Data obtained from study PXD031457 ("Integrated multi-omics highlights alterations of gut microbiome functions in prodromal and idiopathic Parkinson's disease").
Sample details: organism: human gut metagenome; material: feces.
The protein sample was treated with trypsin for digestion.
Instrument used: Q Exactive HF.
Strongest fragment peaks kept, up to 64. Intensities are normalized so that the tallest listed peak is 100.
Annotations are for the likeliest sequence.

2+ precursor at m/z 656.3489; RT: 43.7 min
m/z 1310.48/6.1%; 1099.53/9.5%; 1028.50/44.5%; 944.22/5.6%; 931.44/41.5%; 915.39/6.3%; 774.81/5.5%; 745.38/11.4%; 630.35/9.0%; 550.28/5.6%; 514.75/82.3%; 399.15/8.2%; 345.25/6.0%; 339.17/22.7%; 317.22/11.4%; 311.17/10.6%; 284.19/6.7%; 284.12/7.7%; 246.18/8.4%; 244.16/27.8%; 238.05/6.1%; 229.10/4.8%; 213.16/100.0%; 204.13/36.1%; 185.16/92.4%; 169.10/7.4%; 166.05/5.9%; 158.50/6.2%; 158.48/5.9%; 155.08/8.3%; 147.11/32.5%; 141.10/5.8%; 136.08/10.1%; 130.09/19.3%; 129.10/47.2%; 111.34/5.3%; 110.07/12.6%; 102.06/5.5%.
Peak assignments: 102.06 (immonium E), 129.10 (y1-H2O), 130.09 (y1-NH3), 141.10 (internal AP-CO), 147.11 (y1), 155.08 (internal PG), 169.10 (internal AP), 185.16 (a2), 213.16 (b2), 246.18 (y2), 284.12 (internal PGE), 284.19 (b3), 345.25 (y3), 399.15 (internal PGED), 514.75 (y10++), 550.28 (y11++), 630.35 (y6), 745.38 (y7), 931.44 (y9), 1028.50 (y10), 1099.53 (y11)
Sequence: LVAPGEDNGNVVK, 0.99
PTMs: none
Elemental formula: C56H94N16O20
Matched intensity: 75%
Cleavages seen: 8 of 12